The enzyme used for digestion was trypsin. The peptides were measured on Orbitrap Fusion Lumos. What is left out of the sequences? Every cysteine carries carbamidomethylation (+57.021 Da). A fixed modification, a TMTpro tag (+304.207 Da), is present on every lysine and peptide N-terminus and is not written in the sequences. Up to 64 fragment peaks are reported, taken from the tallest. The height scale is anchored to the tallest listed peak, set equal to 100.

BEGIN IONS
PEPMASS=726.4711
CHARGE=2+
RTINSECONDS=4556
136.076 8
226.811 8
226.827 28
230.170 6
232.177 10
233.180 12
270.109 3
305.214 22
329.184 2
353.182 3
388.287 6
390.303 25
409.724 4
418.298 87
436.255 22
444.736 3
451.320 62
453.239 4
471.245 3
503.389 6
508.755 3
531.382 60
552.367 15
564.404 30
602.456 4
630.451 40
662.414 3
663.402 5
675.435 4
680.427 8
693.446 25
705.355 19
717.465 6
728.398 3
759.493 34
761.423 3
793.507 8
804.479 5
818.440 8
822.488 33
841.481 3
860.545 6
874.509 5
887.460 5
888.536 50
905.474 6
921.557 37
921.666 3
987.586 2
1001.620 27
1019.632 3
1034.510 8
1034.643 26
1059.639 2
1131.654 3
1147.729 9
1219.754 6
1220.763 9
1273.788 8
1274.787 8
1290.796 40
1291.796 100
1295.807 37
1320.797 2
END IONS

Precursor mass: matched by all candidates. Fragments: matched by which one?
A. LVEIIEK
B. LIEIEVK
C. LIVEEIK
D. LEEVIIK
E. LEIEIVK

LIVEEIK, listed as C. Matched ions (b and y): 6 for A, 6 for B, 12 for C, 6 for D and 4 for E.

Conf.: almost certain, 99%
Fragment ions:
- 305.21: intact tag
- 390.30: a1
- 418.30: b1
- 451.32: y1
- 471.25: internal IVEE
- 503.39: a2
- 531.38: b2
- 564.40: y2
- 602.46: a3
- 630.45: b3
- 675.44: y3-H2O
- 693.45: y3
- 717.47: precursor-H2O 2+
- 759.49: b4
- 804.48: y4-H2O
- 822.49: y4
- 860.55: a5
- 888.54: b5
- 921.56: y5
- 1001.62: b6
- 1034.64: y6
Further peaks fit a co-eluting peptide: MPGDLSEYSVIQTK, 3+, precursor 726.06. Ions: y2 552.37, y3 680.43, b4 705.36, y4 793.51, b5 818.44, b6 905.47, b7 1034.51